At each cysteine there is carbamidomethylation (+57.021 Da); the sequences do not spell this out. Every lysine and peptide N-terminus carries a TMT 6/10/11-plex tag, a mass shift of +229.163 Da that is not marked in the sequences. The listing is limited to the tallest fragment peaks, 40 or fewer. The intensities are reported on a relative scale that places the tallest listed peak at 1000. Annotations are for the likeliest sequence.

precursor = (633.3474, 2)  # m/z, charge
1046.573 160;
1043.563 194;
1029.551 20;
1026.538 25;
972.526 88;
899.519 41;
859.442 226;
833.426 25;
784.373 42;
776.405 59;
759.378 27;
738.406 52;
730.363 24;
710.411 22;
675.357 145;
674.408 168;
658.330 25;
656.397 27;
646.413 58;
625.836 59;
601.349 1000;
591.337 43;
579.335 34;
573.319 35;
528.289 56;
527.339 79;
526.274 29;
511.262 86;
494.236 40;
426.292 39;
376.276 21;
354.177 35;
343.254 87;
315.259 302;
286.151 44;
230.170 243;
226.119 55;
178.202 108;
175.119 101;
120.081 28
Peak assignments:
ion	m/z
y1 +R	175.119
y4 +PQQ	528.289
y5 +F	675.357
y6 +T	776.405
b1 +I	343.254
b3 +M[Oxidation]T	591.337
b4 +F	738.406
y2-17	286.151
y4-17	511.262
y5-17	658.330
y6-17	759.378
y7-64	859.442
b2-64	426.292
b3-64	527.339
b4-64	674.408
b6-64	899.519
a1	315.259
a4	710.411
p-64^2+	601.349
internal PQQ	354.177
F immonium	120.081
cleaved tag	230.170
Proposed peptides:
1. IM[Oxidation]TFPQQR (99%)
PTMs: oxidation on M2
Formula: C53[13C]4H93N14[15N]O15S
Calculated mass: 1264.6801 Da
Precursor mass error: +0.1 ppm
Matched intensity: 74%
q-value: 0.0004

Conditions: Taxonomy: Mus musculus. The sample: run type: fraction series; material: liver; genotype: Hlcs floxed; time: 24 h fasted; tmt mix: eGFP-injected control and iCre-injected Hlcs liver knockout; fraction: 3. Cleaved with trypsin. Setup: Orbitrap Fusion Lumos, HCD.